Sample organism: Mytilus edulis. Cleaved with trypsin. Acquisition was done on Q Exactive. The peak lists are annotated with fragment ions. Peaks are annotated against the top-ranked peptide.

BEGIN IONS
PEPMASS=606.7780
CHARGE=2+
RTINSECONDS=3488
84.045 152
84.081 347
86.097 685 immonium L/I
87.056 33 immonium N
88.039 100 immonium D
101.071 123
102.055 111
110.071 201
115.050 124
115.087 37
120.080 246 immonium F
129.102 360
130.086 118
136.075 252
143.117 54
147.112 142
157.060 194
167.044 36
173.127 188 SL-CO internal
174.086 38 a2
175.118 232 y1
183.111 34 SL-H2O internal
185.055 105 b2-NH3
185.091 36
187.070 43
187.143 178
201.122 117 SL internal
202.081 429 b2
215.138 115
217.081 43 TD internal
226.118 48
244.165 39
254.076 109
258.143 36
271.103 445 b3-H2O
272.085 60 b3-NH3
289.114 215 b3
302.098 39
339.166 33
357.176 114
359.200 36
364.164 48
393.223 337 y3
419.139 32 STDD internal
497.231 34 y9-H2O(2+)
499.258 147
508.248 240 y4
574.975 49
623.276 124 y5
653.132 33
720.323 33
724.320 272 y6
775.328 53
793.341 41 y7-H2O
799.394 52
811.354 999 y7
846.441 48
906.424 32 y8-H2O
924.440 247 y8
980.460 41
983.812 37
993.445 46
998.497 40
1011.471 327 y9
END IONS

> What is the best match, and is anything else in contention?
SNSLSTDDFAR - secure, 99%

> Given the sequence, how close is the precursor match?
theoretical_mz=606.7782; error=-0.3 ppm.

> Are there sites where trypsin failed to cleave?
Count: 0.